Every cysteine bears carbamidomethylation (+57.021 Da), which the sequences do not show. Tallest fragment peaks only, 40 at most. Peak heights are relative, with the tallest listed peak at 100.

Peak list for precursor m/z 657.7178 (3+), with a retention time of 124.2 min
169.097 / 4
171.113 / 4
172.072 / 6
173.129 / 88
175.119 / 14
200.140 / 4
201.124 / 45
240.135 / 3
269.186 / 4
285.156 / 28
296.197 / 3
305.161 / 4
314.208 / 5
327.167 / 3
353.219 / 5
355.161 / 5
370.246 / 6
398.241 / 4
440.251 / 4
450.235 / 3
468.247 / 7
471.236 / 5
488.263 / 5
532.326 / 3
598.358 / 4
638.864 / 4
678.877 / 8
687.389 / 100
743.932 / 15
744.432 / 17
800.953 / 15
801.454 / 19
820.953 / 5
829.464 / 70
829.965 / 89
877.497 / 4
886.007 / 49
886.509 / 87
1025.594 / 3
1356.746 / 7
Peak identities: 175.119 = y1, 532.326 = y4, 886.509 = y8, 638.864 = y11++, 687.389 = y12++, 743.932 = y13++, 800.953 = y14++, 829.464 = y15++, 886.007 = y16++, 201.124 = b2, 314.208 = b3, 598.358 = b6, 305.161 = y2-NH3, 1025.594 = y9-NH3, 1356.746 = y12-NH3, 678.877 = y12-NH3++, 820.953 = y15-NH3++, 877.497 = y16-NH3++, 296.197 = b3-H2O, 353.219 = b4-H2O, 468.247 = b5-NH3, 173.129 = a2, 169.097 = PA internal, 171.113 = LG internal, 172.072 = GN internal, 285.156 = LGN internal, 398.241 = LLGN internal, 488.263 = PAYR internal, 744.432 = y13++ isotope, 801.454 = y14++ isotope, 829.965 = y15++ isotope
Sequence: SLLGNLPAYRPGISPLFR [very strong, 99%]
Modifications: none | Precursor mass error: +10.8 ppm | Bonds covered: 9 of 17 | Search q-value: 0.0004 | Measured neutral mass: 1970.132 Da

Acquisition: Digest: trypsin. The mass spectrometer used for acquisition was Q Exactive.